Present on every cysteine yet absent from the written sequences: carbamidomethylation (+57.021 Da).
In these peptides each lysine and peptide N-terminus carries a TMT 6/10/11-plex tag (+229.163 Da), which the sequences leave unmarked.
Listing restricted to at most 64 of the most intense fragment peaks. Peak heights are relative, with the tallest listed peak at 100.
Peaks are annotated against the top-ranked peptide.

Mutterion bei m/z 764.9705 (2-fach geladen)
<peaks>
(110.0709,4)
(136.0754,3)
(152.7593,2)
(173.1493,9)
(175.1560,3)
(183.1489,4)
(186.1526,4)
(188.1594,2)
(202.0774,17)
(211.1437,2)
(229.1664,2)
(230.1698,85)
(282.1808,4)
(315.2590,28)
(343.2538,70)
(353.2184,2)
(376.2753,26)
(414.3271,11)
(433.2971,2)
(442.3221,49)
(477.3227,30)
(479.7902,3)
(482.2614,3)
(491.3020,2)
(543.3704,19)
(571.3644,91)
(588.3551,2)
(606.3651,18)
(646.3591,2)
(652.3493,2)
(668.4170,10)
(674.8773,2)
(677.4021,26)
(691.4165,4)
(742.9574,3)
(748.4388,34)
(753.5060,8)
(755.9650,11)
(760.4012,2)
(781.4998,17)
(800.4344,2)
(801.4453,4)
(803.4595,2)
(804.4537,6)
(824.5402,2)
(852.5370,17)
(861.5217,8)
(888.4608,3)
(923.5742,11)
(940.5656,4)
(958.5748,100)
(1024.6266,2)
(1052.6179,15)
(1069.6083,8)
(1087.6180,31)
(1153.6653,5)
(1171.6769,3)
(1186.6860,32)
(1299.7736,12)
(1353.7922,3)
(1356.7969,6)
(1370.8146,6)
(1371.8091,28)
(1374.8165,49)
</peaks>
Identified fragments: 376.2753 (y1); 477.3227 (y2); 606.3651 (y3); 677.4021 (y4); 748.4388 (y5); 861.5217 (y6); 958.5748 (y7); 479.7902 (y7^2); 1087.6180 (y8); 1186.6860 (y9); 343.2538 (b1); 442.3221 (b2); 571.3644 (b3); 668.4170 (b4); 781.4998 (b5); 852.5370 (b6); 923.5742 (b7); 1052.6179 (b8); 1153.6653 (b9); 588.3551 (y3-H2O); 940.5656 (y7-H2O); 1069.6083 (y8-H2O); 315.2590 (a1); 414.3271 (a2); 543.3704 (a3); 753.5060 (a5); 824.5402 (a6); 1024.6266 (a8); 755.9650 (precursor-H2O^2); 183.1489 (int(PI-CO)); 211.1437 (int(PI)); 282.1808 (int(PIA)); 353.2184 (int(PIAA)); 482.2614 (int(PIAAE)); 230.1698 (cleaved tag)
Rank 1: LVEPIAAETK (very strong)
Modifications: only the fixed ones | Molecular formula: C64[13C]8H123N13[15N]2O20 | Bonds covered: 9 of 9 | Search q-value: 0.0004 | Source protein: Co-chaperonin GroES (groES, A0A1Z3W4N7) | Position in protein: 13-22 | Measured neutral mass: 1527.926 Da | Cleavage: one end was not made by the enzyme | Order taken from the database: none

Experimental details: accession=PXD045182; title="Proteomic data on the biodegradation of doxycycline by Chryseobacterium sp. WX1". Origin (species): Chryseobacterium sp. P567. Experimental condition: strain: WX1; material: cells; time: 24 h; medium: doxycycline degradation medium. Enzymatic digestion was performed using trypsin. Instrument: Orbitrap Exploris 480, HCD.